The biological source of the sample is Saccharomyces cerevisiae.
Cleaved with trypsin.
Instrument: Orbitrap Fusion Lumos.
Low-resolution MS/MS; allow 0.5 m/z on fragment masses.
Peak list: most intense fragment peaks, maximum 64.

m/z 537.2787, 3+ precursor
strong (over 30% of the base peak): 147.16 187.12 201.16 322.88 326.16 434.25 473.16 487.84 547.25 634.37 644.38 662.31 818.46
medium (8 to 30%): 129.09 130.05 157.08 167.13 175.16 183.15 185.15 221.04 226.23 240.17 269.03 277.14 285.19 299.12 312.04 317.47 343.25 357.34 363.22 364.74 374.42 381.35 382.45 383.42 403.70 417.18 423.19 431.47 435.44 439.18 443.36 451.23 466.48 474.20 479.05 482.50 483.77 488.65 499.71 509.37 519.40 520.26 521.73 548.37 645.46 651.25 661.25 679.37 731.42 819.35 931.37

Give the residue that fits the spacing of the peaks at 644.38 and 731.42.
The distance between the peaks is 87.04, which fits the residue mass of serine (S), 87.03.

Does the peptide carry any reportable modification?
Yes, it is modified: phosphorylation on S3.

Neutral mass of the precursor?
Computed: 1608.814 Da. Method: (m/z − 1.00728) × 3.

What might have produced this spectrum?
QRS[Phospho]NIISSPLASTR
Estimated confidence: very high, 99%

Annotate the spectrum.
y1 (175.16) | y3 (363.22) | y4 (434.25) | y5 (547.25) | y6 (644.38) | y6(2+) (322.88) | y7 (731.42) | y8 (818.46) | y9(2+) (466.48) | b2 (285.19) | b5 (679.37) | y1-H2O (157.08) | y4-NH3 (417.18) | b5-H2O (661.25) | b5-NH3 (662.31) | y5 iso1 (548.37) | y6 iso1 (645.46) | y8 iso1 (819.35)

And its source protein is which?
Cyclin-dependent kinase inhibitor CIP1 (CIP1, Q02606), residues 338 to 351.

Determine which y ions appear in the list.
y1, y3, y4, y5, y6, y7, y8 and y9.

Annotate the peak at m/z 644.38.
m/z 644.38 is due to y6, that is, the last 6 residues (PLASTR), charge 1+.

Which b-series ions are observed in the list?
b2 and b5.